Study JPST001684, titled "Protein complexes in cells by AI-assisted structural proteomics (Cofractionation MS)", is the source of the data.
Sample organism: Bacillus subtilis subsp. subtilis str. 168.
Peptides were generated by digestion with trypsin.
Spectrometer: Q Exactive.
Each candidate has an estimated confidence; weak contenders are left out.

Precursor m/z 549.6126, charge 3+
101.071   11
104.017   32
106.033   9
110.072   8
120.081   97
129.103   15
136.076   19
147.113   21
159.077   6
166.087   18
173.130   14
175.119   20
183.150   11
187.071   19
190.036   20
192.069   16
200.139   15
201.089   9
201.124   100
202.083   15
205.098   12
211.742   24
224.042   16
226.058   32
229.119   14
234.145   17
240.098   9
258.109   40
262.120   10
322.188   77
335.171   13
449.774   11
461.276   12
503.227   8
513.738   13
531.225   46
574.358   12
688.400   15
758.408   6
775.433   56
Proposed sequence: DLQEDASISNLNLSK
Assignment confidence: firm
Elemental formula: C68H115N19O28; Cleavages seen: 7 of 14; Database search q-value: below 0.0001; From protein: Transcriptional regulator AzlB (azlB, O07920); Location: 15-29; Protein's organism: Bacillus subtilis; Neutral mass: 1645.816 Da; Residues the ladder does not order: D1-L2, Q3-I8, N12-L13
Assignments:
101.071   11 imm. Q
104.017   32 ?
106.033   9 ?
110.072   8 ?
120.081   97 ?
129.103   15 y(1)-H2O
136.076   19 ?
147.113   21 y(1)
159.077   6 ?
166.087   18 ?
173.130   14 ?
175.119   20 ?
183.150   11 ?
187.071   19 ?
190.036   20 ?
192.069   16 ?
200.139   15 ?
201.089   9 ?
201.124   100 a(2)
202.083   15 ?
205.098   12 ?
211.742   24 ?
224.042   16 ?
226.058   32 ?
229.119   14 b(2)
234.145   17 y(2)
240.098   9 ?
258.109   40 ?
262.120   10 ?
322.188   77 ?
335.171   13 ?
449.774   11 ?
461.276   12 y(4)
503.227   8 ?
513.738   13 ?
531.225   46 ?
574.358   12 y(5)
688.400   15 y(6)
758.408   6 y(7)-NH3
775.433   56 y(7)